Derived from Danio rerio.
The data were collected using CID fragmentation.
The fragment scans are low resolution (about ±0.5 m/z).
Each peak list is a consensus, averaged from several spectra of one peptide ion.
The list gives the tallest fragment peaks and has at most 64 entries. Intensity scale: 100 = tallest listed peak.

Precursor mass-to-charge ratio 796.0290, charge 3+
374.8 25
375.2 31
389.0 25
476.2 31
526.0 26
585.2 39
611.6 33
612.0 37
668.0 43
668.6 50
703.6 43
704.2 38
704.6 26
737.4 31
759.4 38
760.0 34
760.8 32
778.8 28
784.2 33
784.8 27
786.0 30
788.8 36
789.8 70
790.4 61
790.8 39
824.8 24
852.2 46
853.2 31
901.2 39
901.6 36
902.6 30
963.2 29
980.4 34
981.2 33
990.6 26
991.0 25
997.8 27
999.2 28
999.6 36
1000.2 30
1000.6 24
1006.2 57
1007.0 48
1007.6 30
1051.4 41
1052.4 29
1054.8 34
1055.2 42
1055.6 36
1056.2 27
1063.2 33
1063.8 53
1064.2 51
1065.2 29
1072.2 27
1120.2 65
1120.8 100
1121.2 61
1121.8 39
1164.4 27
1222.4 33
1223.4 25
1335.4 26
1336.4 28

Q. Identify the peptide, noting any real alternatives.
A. NEMPISC(cam)YQVLAQDC(cam)TSELK (confident)

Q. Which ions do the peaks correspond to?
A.
- b3, 375.2
- y3, 389.0
- y4, 476.2
- b5, 585.2
- b10^2+, 612.0
- b11^2+, 668.6
- b12^2+, 704.2
- y6, 737.4
- y7, 852.2
- y7 13C, 853.2
- y15^2+, 901.2
- y8, 980.4
- b17-H2O^2+, 990.6
- b17^2+, 999.6
- y9, 1051.4
- y9 13C, 1052.4
- b18^2+, 1063.8
- y18^2+, 1072.2
- b19^2+, 1120.8
- y10, 1164.4
- b10, 1222.4
- b10 13C, 1223.4
- b11, 1335.4